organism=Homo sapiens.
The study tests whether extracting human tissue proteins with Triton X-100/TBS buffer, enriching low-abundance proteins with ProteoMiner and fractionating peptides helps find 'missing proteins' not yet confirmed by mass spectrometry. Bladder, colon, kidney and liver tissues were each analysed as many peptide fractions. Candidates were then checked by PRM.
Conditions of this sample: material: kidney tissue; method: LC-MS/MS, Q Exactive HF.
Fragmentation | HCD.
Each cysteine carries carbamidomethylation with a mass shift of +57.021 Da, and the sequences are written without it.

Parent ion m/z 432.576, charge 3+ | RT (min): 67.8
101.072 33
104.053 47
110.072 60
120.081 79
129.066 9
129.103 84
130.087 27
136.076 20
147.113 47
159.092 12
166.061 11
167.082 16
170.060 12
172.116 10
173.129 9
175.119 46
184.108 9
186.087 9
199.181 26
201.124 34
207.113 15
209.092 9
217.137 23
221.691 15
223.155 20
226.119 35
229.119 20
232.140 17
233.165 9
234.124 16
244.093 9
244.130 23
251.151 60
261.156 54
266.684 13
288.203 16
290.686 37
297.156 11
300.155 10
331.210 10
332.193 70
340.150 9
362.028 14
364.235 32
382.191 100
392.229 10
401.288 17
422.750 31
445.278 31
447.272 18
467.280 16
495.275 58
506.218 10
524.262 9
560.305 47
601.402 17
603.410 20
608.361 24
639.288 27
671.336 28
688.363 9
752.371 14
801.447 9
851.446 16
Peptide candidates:
1) MLHLLQDLANK | 0.99
Modifications: none | Calculated mass: 1294.7067 Da | Bond coverage: 8 of 10 | From protein: Isoleucine--tRNA ligase, mitochondrial (IARS2, Q9NSE4) | Taxon: Homo sapiens | Neutral mass: 1294.706 Da | Order not fixed by the main ion series: M1-H3
Identified fragments:
- 147.113: y1
- 261.156: y2
- 332.193: y3
- 445.278: y4
- 560.305: y5
- 688.363: y6
- 801.447: y7
- 382.191: b3
- 495.275: b4
- 608.361: b5
- 851.446: b7
- 129.103: y1-H2O
- 130.087: y1-NH3
- 244.130: y2-NH3
- 671.336: y6-NH3
- 217.137: a2
- 467.280: a4
- 186.087: AN internal
- 201.124: DL-CO internal
- 223.155: LH-CO internal
- 229.119: DL internal
- 244.093: QD internal
- 251.151: LH internal
- 300.155: DLA internal
- 364.235: LHL internal
- 101.072: immonium Q
- 104.053: immonium M
- 110.072: immonium H